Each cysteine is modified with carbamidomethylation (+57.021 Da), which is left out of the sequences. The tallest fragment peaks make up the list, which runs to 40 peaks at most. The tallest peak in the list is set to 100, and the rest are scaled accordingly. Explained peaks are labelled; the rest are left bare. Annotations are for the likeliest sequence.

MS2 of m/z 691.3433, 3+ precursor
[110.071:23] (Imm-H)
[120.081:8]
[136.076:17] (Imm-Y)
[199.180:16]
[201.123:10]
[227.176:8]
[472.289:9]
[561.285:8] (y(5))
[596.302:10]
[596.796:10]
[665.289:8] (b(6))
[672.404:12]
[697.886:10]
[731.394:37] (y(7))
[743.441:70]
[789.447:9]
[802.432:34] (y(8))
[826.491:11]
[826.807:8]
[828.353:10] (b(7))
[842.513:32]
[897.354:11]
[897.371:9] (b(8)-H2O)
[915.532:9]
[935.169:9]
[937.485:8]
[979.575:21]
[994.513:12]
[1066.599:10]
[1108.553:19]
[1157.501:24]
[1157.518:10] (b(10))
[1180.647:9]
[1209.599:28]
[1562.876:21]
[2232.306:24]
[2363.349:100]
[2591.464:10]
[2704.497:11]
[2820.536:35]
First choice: DHSPDLYSLELAGLDEIGK
P(correct): 90%
Competing matches: nothing close
Precursor mass error: -1.4 ppm | Intensity explained: 21% | Bonds covered: 6 of 18 | Protein match: Renin receptor (ATP6AP2, O75787) | Residues: 206-224 | Taxon: Homo sapiens | Residues whose order the peaks leave open: D1-L6, S8-E10, G13-L14, D15-K19

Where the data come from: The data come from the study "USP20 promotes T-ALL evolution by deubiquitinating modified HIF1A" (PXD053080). Organism of origin: Homo sapiens. Sample conditions: material: cell lysate immunoprecipitate; genotype: USP20-Flag overexpression; treatment: anti-Flag (USP20-Flag) pull-down. The proteins had been digested by trypsin. These spectra were measured on Orbitrap Exploris 480. Peaks come from MaxQuant's processed lists, in which most multiply charged fragments are given as 1+.